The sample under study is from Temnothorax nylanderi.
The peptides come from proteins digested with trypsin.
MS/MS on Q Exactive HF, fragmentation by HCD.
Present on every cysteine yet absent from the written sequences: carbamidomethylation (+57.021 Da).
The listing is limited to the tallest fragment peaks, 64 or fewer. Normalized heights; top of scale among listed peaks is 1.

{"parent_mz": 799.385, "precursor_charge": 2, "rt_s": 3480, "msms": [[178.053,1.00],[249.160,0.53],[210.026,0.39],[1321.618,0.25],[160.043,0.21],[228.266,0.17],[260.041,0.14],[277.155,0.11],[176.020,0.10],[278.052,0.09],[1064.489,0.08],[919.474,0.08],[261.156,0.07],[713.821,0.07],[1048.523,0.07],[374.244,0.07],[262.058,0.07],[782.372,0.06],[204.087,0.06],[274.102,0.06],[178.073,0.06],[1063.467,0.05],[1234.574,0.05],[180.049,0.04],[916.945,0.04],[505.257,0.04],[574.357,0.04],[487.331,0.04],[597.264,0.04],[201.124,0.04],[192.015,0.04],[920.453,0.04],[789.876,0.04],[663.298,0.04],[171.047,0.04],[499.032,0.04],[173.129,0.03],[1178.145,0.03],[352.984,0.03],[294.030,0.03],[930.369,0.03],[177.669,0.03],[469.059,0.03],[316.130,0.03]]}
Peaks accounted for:
  261.156 y2 +NK
  374.244 y3 +L
  487.331 y4 +I
  574.357 y5 +S
  919.474 y8 +SEE
  1048.523 y9 +E
  1234.574 y11 +GE
  1321.618 y12 +S
  277.155 b2 +YI
  249.160 a2
  274.102 internal SGE
Candidates:
  YISGEESEESILNK	0.99
PTMs: none
Calculated mass: 1596.7519 Da
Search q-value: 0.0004
Measured neutral mass: 1596.755 Da
Residues the ladder does not order: Y1-I2, G4-E5, S7-E9, N13-K14